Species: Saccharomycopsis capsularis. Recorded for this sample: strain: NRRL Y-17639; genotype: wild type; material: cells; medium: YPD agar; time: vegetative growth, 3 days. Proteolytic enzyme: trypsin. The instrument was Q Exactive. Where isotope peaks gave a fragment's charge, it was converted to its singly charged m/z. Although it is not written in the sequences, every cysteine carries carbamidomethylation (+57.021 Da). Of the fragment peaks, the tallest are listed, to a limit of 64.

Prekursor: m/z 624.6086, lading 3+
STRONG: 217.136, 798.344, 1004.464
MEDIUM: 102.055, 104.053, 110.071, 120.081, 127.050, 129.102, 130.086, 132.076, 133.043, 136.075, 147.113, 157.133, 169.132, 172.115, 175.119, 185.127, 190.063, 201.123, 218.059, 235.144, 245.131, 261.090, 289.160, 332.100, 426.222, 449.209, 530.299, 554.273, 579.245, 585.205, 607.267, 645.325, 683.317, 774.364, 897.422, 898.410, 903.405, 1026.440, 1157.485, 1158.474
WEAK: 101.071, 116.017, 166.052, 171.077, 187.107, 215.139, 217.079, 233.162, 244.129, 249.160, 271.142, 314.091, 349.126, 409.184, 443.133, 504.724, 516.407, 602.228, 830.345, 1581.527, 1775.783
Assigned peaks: 217.136: int IM-28; 798.344: y6; 104.053: M immonium; 1026.440: y8; 683.317: y5; 245.131: int IM; 133.043: a1; 110.071: H immonium; 261.090: int ME; 897.422: y7; 175.119: y1; 332.100: b3; 554.273: y4; 579.245: y9^2+; 218.059: b2; 585.205: b6-17; 1157.485: y9; 157.133: int AI-28; 449.209: y7^2+; 102.055: E immonium; 185.127: int AI; 426.222: y3; 190.063: a2; 289.160: y2; 101.071: Q immonium; 314.091: b3-18; 602.228: b6; 443.133: b4-17; 409.184: y3-17; 504.724: y8-18^2+
Leading candidate: CGNQAAIMEVDEQHNR
Certainty: 0.99
PTMs: only the fixed ones; Molecular formula: C73H118N26O28S2; Calculated mass: 1870.8050 Da; Backbone bonds with an ion: 12 of 15; Source protein: Serine/threonine-protein phosphatase (DASC09_059410, A0AAV5QVZ6); Residues: 316-331